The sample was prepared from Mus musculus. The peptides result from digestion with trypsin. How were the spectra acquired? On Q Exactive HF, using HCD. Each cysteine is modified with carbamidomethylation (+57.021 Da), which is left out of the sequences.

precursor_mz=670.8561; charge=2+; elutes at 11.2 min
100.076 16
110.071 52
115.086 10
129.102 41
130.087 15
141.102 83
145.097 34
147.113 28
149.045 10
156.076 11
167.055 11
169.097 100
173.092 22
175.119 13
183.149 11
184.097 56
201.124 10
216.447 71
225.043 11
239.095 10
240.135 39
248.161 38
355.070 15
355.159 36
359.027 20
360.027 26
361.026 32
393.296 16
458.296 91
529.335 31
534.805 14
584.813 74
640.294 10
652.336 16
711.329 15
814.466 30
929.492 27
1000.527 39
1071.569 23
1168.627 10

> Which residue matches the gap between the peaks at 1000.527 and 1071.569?
A difference of 71.042 is observed; it matches alanine (A), residue mass 71.037.

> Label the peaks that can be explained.
147.113 -> y1, 248.161 -> y2, 458.296 -> y4, 529.335 -> y5, 814.466 -> y7, 929.492 -> y8, 1000.527 -> y9, 1071.569 -> y10, 1168.627 -> y11, 584.813 -> y11^2, 173.092 -> b2, 129.102 -> y1-H2O, 130.087 -> y1-NH3, 145.097 -> a2, 240.135 -> internal PAA, 355.159 -> internal PAAD, 640.294 -> internal PAADGK[+100.0160]

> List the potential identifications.
1. ATPAADGK[+100.0160]APLTK: 90%

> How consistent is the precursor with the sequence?
The expected m/z is 670.8564, making the error -0.5 ppm.